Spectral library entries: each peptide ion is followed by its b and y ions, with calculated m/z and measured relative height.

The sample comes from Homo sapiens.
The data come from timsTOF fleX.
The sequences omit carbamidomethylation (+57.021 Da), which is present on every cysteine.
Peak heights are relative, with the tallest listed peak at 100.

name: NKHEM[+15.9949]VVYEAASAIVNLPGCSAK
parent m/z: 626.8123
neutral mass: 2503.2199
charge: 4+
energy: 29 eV
#m/z (Th)  Intensity %  assignment
619.287  100  y6
644.803  77  b11^2+
732.371  46  y7
846.414  52  y8
945.482  28  y9
1217.562  34  b10
$$$$

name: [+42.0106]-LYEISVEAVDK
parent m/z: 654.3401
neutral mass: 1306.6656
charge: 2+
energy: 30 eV
#m/z (Th)  Intensity %  assignment
561.292  44  b4
648.324  67  b5
747.388  37  y7
747.392  81  b6
860.472  85  y8
1046.540  67  b9
1161.567  100  b10
$$$$

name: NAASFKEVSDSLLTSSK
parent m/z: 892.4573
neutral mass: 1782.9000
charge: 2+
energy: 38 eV
#m/z (Th)  Intensity %  assignment
422.225  50  y4
748.362  100  b7
847.431  83  b8
850.452  94  y8
934.463  100  b9
1036.552  96  y10
1049.490  59  b10
$$$$

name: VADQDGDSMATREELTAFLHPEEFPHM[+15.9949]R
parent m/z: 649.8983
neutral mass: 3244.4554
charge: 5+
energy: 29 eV
#m/z (Th)  Intensity %  assignment
286.140  62  b3
414.198  62  b4
459.213  55  y3
529.740  63  y8^2+
556.266  14  y4
624.270  18  b12^2+
728.346  83  y11^2+
753.312  100  b14^2+
763.864  79  y12^2+
814.388  48  y13^2+
870.930  85  y14^2+
1058.472  82  y8
$$$$

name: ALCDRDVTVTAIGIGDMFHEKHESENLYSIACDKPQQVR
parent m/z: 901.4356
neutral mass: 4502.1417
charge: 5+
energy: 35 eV
#m/z (Th)  Intensity %  assignment
460.186  58  b4
466.219  90  b8^2+
515.753  27  b9^2+
515.759  75  y8^2+
530.305  20  y4
566.277  79  b10^2+
601.795  68  b11^2+
627.357  28  y5
651.335  64  y11^2+
658.337  94  b12^2+
686.848  100  b13^2+
731.314  66  b6
743.390  56  b14^2+
771.901  93  b15^2+
830.383  23  b7
846.430  47  y14^2+
870.479  38  y7
931.430  76  b8
954.468  71  y16^2+
1030.499  50  b9
1030.510  49  y8
1036.998  52  b19^2+
1087.518  42  y18^2+
1101.520  96  b20^2+
1101.547  74  y9
1131.546  76  b10
1202.583  66  b11
1301.663  26  y11
1372.689  34  b13
$$$$